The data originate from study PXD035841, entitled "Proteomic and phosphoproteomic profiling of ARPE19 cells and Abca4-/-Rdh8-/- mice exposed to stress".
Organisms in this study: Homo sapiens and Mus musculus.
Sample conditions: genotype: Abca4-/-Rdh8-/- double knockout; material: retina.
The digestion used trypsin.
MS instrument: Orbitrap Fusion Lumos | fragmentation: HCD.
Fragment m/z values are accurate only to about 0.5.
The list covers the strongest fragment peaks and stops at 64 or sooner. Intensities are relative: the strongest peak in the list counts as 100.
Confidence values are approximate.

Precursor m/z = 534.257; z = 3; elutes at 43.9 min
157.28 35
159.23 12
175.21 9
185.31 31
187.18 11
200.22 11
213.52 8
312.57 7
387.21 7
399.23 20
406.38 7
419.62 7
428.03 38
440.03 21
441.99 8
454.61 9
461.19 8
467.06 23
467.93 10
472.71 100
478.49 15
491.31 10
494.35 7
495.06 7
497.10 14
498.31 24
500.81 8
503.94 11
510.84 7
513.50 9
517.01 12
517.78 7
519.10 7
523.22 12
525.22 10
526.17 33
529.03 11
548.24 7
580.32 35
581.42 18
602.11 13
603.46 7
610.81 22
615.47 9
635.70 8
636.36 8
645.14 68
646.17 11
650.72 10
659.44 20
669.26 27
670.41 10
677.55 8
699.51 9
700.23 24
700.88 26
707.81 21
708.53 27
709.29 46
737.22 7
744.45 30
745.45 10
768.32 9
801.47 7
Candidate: LAQEN[Deamidated]GWGVM[Oxidation]VSHR (confidence 0.90)
Formula: C68H105N21O22S
Theoretical neutral mass: 1599.7464 Da
Share of listed intensity explained: 30%
Bond coverage: 8 of 13
Stretches of unproven order: L1-A2, Q3-E4, N5-G6, V9-M10, S12-H13
Ions assigned:
175.21: y1
399.23: y3
200.22: y3(2+)
498.31: y4
744.45: y6
801.47: y7
494.35: y8(2+)
580.32: y10(2+)
387.21: y10(3+)
709.29: y12(2+)
185.31: b2
602.11: b11(2+)
645.14: y11(2+) or b12(2+)
159.23: imm W
745.45: y6 isotope